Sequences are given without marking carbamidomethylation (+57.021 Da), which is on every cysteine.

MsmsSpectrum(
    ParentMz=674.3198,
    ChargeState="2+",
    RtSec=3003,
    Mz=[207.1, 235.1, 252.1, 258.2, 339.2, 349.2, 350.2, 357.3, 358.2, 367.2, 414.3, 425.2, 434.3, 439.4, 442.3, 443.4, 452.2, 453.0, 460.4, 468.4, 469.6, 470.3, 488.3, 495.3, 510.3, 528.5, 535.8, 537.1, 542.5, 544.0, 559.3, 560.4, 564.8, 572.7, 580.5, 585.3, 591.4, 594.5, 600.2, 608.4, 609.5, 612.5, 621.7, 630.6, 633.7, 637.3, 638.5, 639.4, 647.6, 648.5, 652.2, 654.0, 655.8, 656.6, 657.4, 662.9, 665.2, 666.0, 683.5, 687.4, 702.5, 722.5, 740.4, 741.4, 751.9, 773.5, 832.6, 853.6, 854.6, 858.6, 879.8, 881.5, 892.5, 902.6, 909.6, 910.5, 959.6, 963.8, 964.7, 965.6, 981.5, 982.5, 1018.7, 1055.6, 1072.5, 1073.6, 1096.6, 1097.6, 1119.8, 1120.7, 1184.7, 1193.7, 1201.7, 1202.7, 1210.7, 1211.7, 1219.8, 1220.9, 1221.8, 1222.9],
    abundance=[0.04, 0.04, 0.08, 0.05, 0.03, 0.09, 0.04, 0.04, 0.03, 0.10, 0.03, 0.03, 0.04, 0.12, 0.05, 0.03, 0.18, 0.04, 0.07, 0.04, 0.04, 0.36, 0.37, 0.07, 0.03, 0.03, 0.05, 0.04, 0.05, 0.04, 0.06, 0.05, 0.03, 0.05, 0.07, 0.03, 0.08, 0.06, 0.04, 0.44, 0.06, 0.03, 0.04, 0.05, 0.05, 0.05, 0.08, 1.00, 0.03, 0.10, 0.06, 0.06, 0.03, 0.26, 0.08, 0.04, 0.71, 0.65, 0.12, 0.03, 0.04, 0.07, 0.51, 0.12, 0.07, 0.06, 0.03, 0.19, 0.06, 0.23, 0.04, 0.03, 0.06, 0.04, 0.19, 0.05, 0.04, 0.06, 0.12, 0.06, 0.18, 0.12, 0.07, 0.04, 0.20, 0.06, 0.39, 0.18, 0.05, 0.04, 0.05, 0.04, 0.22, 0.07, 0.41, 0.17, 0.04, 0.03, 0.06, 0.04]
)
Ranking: {"HNDQLGPFYEK": "99%"}
Modifications: none; Formula: C61H86N16O19; Calculated mass: 1346.6255 Da; Precursor error: -0.3 ppm; Bonds covered: 9 of 10; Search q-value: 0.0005
Peak identities:
235.1 → b2-NH3
252.1 → b2
339.2 → a3
349.2 → b3-H2O
367.2 → b3
439.4 → y3
495.3 → b4
591.4 → b5-NH3
608.4 → b5
609.5 → b5 isotope
665.2 → p-H2O²⁺
683.5 → y5
722.5 → y6-H2O
740.4 → y6
741.4 → y6 isotope
853.6 → y7
854.6 → y7 isotope
881.5 → a8
892.5 → b8-NH3
909.6 → b8
910.5 → b8 isotope
981.5 → y8
982.5 → y8 isotope
1055.6 → b9-NH3
1072.5 → b9
1073.6 → b9 isotope
1096.6 → y9
1097.6 → y9 isotope
1193.7 → y10-NH3
1201.7 → b10
1202.7 → b10 isotope
1210.7 → y10
1211.7 → y10 isotope

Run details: Sampled organism(s): Bacillus subtilis subsp. subtilis str. 168. Recorded for this sample: strain: 168 trp+; material: cells; extract: trypsin digest; method: LTQ Orbitrap Elite, CID. Cleaved with trypsin. The peptide ions were fragmented by CID. Fragments were measured at unit resolution, so match them within 0.5 m/z.